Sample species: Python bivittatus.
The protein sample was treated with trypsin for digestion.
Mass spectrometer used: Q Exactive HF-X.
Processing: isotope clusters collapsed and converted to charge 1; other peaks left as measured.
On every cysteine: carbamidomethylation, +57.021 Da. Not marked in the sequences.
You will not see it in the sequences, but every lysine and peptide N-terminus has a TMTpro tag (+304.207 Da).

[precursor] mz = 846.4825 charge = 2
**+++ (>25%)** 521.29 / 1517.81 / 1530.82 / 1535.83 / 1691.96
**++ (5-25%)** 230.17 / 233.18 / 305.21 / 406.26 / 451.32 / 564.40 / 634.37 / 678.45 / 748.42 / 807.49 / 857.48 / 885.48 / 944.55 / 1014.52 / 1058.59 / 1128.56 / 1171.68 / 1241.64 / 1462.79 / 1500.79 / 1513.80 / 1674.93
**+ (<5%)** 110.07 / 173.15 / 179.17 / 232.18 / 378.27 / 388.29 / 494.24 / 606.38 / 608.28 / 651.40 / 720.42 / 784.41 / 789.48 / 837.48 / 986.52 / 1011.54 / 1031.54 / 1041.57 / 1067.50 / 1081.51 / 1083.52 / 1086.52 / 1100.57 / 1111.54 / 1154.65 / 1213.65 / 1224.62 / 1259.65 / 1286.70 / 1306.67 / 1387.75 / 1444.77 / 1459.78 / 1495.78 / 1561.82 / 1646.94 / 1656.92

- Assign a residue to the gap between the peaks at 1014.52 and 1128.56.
  It works out to 114.04, which fits asparagine (N) (residue mass 114.04).

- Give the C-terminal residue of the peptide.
  That is lysine (K).

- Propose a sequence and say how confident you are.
  TDLNHENLK
ID confidence: 99%
Other candidates: none found

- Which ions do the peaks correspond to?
  parent: 1691.96
b(2): 521.29
y(1): 451.32
b(4): 748.42
b(7): 1128.56
y(3): 678.45
b(6): 1014.52
b(5): 885.48
y(5): 944.55
y(4): 807.49
b(8): 1241.64
y(2): 564.40
y(7): 1171.68
cleaved tag: 305.21
b(3): 634.37
y(6): 1058.59
a(5): 857.48
b(1): 406.26
y(8): 1286.70
parent-H2O 2+: 837.48
a(8): 1213.65
a(6): 986.52
imm. H: 110.07
a(4): 720.42
b(7)-NH3: 1111.54
y(4)-H2O: 789.48
a(7): 1100.57
y(6)-NH3: 1041.57
y(7)-NH3: 1154.65
a(3): 606.38
int LNHE: 494.24
b(8)-NH3: 1224.62
a(1): 378.27

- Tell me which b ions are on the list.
  b1, b2, b3, b4, b5, b6, b7 and b8.